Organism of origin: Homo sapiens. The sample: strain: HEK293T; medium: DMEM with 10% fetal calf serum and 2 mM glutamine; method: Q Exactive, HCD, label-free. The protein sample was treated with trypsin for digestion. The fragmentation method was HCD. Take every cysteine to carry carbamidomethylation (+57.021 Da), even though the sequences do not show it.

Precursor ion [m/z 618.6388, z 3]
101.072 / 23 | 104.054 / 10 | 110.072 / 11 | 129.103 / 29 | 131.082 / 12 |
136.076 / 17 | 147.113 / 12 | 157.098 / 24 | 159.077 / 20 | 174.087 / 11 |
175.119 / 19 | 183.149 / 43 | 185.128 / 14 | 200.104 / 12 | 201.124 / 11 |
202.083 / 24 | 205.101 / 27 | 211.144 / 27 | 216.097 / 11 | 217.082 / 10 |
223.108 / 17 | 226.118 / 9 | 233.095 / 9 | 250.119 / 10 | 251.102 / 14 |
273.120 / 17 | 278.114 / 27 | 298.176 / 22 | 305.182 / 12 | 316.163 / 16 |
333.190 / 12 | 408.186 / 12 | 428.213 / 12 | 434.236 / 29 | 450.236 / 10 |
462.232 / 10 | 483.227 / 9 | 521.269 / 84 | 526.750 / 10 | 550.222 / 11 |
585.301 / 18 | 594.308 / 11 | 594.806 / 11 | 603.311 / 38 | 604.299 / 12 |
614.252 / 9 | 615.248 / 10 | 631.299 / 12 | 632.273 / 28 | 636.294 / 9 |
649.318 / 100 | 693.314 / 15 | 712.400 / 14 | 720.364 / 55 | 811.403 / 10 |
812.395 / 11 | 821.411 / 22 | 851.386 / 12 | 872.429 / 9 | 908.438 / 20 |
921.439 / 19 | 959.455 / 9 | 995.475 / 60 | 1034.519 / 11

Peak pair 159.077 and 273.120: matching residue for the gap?
The step is 114.043; asparagine (N) has residue mass 114.043 and matches it.

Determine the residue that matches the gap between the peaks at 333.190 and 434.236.
The residue mass of threonine (T) is 101.048, which matches the gap of 101.046.

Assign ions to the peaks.
imm. Q (101.07); a2+ (131.08); imm. Y (136.08); b2+ (159.08); SN-CO internal (174.09); y1+ (175.12); PL-CO internal (183.15); AQ internal (200.10); LS internal (201.12); SN internal (202.08); PL internal (211.14); QS internal (216.10); NY-CO internal (250.12); b3+ (273.12); NY internal (278.11); PLS internal (298.18); y3-NH3+ (316.16); y3+ (333.19); y4+ (434.24); y5+ (521.27); b5+ (550.22); y12-H2O++ (594.31); y12-H2O++ 13C (594.81); y12++ (603.31); b6-NH3+ (632.27); y7+ (720.36); y8+ (821.41); y9+ (908.44); y10+ (995.48)

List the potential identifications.
1. ASNYNVPLSSTAQSTSAR (99%)

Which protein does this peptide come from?
Trinucleotide repeat-containing gene 6A protein (TNRC6A, Q8NDV7), residues 1678 to 1695.

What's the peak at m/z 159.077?
The identity of the m/z 159.077 peak is b2+: the first 2 residues (AS), charge 1+.

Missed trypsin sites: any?
Missed cleavages: none.

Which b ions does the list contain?
b2, b3 and b5.